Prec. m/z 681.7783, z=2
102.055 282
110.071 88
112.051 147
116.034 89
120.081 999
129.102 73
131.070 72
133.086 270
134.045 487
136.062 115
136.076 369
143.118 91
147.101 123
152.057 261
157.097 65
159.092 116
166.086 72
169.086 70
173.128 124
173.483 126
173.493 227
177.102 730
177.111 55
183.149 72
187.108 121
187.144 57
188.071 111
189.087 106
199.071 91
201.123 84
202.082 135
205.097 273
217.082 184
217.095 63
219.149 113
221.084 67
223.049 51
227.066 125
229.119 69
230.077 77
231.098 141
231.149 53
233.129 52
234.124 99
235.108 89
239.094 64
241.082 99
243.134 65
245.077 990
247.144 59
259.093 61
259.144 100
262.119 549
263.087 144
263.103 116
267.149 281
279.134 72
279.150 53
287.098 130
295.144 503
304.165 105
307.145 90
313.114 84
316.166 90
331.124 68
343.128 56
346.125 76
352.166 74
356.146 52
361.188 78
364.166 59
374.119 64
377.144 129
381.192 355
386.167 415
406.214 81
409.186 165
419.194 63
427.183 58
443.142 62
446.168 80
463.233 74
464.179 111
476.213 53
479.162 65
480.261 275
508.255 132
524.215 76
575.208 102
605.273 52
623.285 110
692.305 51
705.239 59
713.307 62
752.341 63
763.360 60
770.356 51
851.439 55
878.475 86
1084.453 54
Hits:
- GFGFVDFNSEED (confidence 99%)
Molecular formula: C61H79N13O23
Precursor mass error: +0.6 ppm
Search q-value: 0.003
Specificity: one end was not made by the enzyme
Matched peaks:
ion	m/z
Imm-E	102.06
y1-18	116.03
Imm-F	120.08
y1	134.05
a2	177.10
b2	205.10
a3	234.12
y2-18	245.08
b3	262.12
y2	263.09
GFV internal	304.17
NSE-18 internal	313.11
NSE internal	331.12
SEE internal	346.13
FGF internal	352.17
y3-18	374.12
DFN internal	377.14
a4	381.19
b4	409.19
GFVD internal	419.19
DFNS internal	464.18
VDFN internal	476.21
y4	479.16
a5	480.26
b5	508.26
b6-18	605.27
b6	623.29
b7-18	752.34
b7	770.36

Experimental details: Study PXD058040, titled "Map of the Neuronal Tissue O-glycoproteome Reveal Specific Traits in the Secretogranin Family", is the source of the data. Taxonomy: Homo sapiens. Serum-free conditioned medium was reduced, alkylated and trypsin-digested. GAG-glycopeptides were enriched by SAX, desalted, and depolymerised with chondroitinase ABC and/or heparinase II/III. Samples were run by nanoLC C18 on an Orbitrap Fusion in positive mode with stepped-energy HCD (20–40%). The sample: strain: SH-SY5Y; material: conditioned culture medium (secretome); genotype: wild type; medium: serum-free RPMI. The digest was prepared with trypsin. For these measurements the instrument was Orbitrap Fusion and fragmentation was done by HCD.